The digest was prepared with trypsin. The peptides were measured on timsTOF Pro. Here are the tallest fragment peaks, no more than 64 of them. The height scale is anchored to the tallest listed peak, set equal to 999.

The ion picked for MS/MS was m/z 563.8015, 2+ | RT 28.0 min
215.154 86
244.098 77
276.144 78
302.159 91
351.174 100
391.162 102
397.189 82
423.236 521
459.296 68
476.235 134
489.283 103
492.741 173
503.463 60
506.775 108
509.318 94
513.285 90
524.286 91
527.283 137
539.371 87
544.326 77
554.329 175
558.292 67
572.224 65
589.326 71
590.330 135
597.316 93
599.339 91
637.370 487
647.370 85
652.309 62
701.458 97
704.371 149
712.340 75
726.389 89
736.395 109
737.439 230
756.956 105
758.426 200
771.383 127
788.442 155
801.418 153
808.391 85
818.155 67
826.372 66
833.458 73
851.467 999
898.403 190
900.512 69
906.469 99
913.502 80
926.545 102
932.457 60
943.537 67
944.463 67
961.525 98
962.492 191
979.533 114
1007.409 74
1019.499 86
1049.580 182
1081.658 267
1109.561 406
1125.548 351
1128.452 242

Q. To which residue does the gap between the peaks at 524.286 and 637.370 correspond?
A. The spacing of 113.084 matches leucine or isoleucine (L/I), whose residue mass is 113.084.

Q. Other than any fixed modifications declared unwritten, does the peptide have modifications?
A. None to report.

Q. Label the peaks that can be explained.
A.
851.47,y8
423.24,y4
637.37,y6
962.49,y9-NH3
801.42,b7
704.37,b6
979.53,y9
391.16,b3
961.53,y9-H2O
524.29,y5
833.46,y8-H2O

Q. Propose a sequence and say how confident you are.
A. FQDVLTPGLH
Confidence in the match: very high

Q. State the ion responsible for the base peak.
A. The peak at m/z 851.467 is assigned to y8, which represents the last 8 residues (DVLTPGLH), charge 1+.

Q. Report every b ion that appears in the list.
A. b3, b6 and b7.

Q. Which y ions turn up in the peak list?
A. y4, y5, y6, y8 and y9.